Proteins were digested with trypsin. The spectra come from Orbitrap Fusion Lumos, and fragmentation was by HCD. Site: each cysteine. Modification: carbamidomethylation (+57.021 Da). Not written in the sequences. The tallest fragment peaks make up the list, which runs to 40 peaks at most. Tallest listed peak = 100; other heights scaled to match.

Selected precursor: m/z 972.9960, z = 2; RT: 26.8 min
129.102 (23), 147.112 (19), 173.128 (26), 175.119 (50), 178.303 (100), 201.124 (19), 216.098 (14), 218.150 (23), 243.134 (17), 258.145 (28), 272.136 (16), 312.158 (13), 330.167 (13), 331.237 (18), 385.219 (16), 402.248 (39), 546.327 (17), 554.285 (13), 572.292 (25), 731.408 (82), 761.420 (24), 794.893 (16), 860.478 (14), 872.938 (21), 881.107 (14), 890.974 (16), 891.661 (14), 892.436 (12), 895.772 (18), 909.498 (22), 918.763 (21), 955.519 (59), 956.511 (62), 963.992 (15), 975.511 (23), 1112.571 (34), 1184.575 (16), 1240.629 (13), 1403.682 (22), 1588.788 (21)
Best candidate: SIGVGQYQHDVSQSQLAK (prob. 99%)
Molecular formula: C83H133N25O29 | Theoretical neutral mass: 1943.9701 Da | Intensity explained: 38% | Cleavages seen: 13 of 17 | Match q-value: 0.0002 | Stretches of unproven order: S1-I2, G5-Q6, S12-Q13, S14-Q15
Identified fragments: 1112.571 y10, 258.145 b3, 173.128 a2, 761.420 y7, 218.150 y2, 975.511 y9, 129.102 y1-H2O, 1403.682 y12, 1588.788 y14, 872.938 y16++, 201.124 b2, 147.112 y1, 331.237 y3, 546.327 y5, 1184.575 b11, 794.893 y14++, 963.992 precursor-H2O++, 860.478 y8, 1240.629 y11